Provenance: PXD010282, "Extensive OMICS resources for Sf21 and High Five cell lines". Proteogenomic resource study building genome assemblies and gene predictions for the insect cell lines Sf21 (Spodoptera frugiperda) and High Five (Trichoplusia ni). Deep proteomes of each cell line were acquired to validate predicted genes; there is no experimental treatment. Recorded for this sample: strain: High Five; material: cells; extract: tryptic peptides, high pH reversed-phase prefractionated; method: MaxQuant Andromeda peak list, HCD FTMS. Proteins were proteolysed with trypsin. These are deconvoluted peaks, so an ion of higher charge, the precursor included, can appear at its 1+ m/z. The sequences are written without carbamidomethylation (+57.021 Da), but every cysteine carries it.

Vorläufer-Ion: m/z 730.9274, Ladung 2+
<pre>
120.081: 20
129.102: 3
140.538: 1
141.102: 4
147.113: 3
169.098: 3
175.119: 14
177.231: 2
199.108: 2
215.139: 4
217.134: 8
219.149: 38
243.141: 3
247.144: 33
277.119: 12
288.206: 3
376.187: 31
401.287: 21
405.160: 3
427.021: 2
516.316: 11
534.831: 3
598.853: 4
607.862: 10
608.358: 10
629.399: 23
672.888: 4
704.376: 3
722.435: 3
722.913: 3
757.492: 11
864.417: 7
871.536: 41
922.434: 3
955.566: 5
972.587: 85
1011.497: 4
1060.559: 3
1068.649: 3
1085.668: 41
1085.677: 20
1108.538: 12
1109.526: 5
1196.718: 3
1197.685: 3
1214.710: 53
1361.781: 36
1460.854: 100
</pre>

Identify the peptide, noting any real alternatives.
  VFELTNKLDLIR	0.99

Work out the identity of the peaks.
mz,ion
175.119,y1
288.206,y2
401.287,y3
516.316,y4
629.399,y5
757.492,y6
871.536,y7
972.587,y8
1085.668,y9
1214.710,y10
607.862,y10++
1361.781,y11
247.144,b2
376.187,b3
1060.559,b9
955.566,y8-NH3
1068.649,y9-NH3
1197.685,y10-NH3
598.853,y10-H2O++
219.149,a2
1460.854,p
215.139,int LT
277.119,int FE
120.081,F immonium

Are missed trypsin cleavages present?
1, C-terminal to K7.

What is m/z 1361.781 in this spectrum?
m/z 1361.781, ion y11, the last 11 residues (FELTNKLDLIR), charge 1+.

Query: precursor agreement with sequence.
The expected m/z is 730.9272, making the error +0.3 ppm.